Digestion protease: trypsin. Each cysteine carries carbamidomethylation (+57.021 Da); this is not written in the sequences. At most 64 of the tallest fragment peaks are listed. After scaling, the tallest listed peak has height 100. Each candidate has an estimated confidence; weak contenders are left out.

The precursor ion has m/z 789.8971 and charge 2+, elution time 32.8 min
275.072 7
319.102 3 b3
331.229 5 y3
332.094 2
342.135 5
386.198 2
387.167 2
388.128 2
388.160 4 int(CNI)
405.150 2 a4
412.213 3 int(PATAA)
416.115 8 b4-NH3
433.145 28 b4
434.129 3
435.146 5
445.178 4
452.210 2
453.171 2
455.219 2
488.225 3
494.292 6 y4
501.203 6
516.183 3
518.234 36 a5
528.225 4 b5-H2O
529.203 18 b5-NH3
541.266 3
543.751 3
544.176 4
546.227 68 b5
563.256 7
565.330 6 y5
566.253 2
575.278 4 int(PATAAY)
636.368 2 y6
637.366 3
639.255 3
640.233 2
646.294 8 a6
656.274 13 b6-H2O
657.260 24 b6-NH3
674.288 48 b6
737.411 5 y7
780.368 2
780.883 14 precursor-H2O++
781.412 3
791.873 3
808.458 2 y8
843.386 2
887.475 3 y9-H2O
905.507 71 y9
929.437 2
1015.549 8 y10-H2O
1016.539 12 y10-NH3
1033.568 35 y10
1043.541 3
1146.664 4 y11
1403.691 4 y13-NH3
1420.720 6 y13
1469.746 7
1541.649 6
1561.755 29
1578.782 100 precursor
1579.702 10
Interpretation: TGCNIQPATAAYLAK - confident
Precursor mass error: -4.8 ppm; Explained intensity: 80%; Bonds covered: 11 of 14; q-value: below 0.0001; Residues the ladder does not order: T1-G2, L13-K15